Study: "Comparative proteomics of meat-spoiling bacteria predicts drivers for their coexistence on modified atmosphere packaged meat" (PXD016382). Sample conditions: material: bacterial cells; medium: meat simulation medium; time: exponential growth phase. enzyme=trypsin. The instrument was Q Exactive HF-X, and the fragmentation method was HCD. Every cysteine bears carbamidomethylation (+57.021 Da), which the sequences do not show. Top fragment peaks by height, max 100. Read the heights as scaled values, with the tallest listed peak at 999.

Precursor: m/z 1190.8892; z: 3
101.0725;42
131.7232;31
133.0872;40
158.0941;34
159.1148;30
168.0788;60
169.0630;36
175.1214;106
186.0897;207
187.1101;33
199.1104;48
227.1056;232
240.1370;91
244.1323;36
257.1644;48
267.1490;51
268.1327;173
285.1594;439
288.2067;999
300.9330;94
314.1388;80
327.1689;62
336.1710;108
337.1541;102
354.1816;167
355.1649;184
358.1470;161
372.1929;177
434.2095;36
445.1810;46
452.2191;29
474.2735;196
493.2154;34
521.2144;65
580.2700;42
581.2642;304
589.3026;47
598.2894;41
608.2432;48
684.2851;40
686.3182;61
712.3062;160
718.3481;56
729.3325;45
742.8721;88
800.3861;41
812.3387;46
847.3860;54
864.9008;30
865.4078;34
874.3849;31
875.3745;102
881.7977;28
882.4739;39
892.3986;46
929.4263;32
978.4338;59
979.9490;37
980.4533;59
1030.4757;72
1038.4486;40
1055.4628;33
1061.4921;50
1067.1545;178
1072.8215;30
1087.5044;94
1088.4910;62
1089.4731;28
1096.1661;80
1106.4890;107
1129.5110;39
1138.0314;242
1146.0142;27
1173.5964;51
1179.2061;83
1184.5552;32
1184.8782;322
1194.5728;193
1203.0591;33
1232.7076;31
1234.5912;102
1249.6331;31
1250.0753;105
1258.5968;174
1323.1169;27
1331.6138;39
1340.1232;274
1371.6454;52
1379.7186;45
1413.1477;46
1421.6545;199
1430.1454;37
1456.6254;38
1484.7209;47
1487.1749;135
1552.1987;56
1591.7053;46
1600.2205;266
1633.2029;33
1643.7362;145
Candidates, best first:
1. QGVSPEMYYQLTNTTEEDLHKQMEEDADIR (confidence 0.99)
Mass error: +14.9 ppm; Share of listed intensity explained: 84%; Cleavages seen: 26 of 29; Protein's organism: Carnobacterium maltaromaticum; Measured neutral mass: 3569.646 Da; Residues the ladder does not order: Q1-G2, P5-E6, A27-D28
Annotation:
y2	288.2067
b3	285.1594
p-H2O³⁺	1184.8782
b6-NH3	581.2642
y22²⁺	1340.1232
y26²⁺	1600.2205
y19²⁺	1138.0314
int. PE	227.1056
b2	186.0897
y23²⁺	1421.6545
y4	474.2735
y20²⁺	1194.5728
b4-NH3	355.1649
b4	372.1929
y21²⁺	1258.5968
b3-NH3	268.1327
b4-H2O	354.1816
int. PEM	358.1470
b7-NH3	712.3062
y27²⁺	1643.7362
y24²⁺	1487.1749
y9	1106.4890
y1	175.1214
y21-NH3²⁺	1250.0753
b8-NH3	875.3745
y10	1234.5912
y18²⁺	1087.5044
y12²⁺	742.8721
y27³⁺	1096.1661
int. SPE	314.1388
y17²⁺	1030.4757
int. PEMY	521.2144
y9-H2O	1088.4910
y11²⁺	686.3182
b2-H2O	168.0788
y16²⁺ iso1	980.4533
y8	978.4338
y6	718.3481
y7	847.3860
y11	1371.6454
b3-H2O	267.1490
int. PE-CO	199.1104
a3	257.1644
y5	589.3026
y12	1484.7209
int. SPEM	445.1810
y26-NH3²⁺	1591.7053
y23-NH3²⁺	1413.1477
int. PEMYYQ	812.3387
b8	892.3986
b7	729.3325
b6-H2O	580.2700
a1	101.0725
b6	598.2894
y13²⁺	800.3861
b9-NH3	1038.4486
y19-NH3²⁺	1129.5110
y22-NH3²⁺	1331.6138
y16²⁺	979.9490
b2-NH3	169.0630
int. GVS	244.1323
y14²⁺ iso1	865.4078
a2	158.0941
int. VS	187.1101
b9	1055.4628
b28-H2O²⁺	1633.2029
y15²⁺	929.4263
b8-H2O	874.3849
int. VS-CO	159.1148
y14²⁺	864.9008
b5-NH3	452.2191
y9-NH3	1089.4731